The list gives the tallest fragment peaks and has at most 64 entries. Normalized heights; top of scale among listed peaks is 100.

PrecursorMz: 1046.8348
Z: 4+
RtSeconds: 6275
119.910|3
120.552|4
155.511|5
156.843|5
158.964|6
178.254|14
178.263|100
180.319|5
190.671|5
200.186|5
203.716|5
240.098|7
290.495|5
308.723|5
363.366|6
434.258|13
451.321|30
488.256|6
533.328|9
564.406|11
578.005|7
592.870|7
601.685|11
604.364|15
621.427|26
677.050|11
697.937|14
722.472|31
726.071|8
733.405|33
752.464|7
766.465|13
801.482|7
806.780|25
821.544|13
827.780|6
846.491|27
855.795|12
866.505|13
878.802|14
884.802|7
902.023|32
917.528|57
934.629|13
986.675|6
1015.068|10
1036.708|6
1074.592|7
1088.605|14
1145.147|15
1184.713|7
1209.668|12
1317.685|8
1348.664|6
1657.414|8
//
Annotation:
451.321,y1
564.406,y2
578.005,b10^3+
592.870,b5^2+
601.685,b11^3+
621.427,y3
677.050,b13^3+
697.937,b7^2+
722.472,y4
726.071,b14^3+
766.465,b8^2+
801.482,y12-18^2+
806.780,b16^3+
821.544,y5
855.795,b17^3+
866.505,b10^2+
884.802,b18^3+
902.023,b11^2+
934.629,y6
1015.068,b13^2+
1088.605,b14^2+
1145.147,b15^2+
1184.713,b5
1209.668,b16^2+
1317.685,b18-18^2+
Assignment: (tmtpro)-TK(tmtpro)QFAPIHAEAPEFIEM(ox)SVEQEILVTGIK(tmtpro) (0.99)
Modified residues: a TMTpro tag on the N-terminus, a TMTpro tag on K2, oxidation on M17 and a TMTpro tag on K29
Monoisotopic mass: 4183.3061 Da
Mass error: +1.0 ppm
Matched intensity: 47%
From protein: ATP synthase F(1) complex catalytic subunit beta, mitochondrial (Atp5f1b, P56480)
Neutral mass: 4183.310 Da
Residues the ladder does not order: T1-A5, P6-I7, A9-E10, P12-E13, V19-I23

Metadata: Material from Mus musculus was analysed. Sample conditions: material: heart. The protein sample was treated with trypsin for digestion. Instrument: Orbitrap Fusion Lumos; fragmentation: HCD.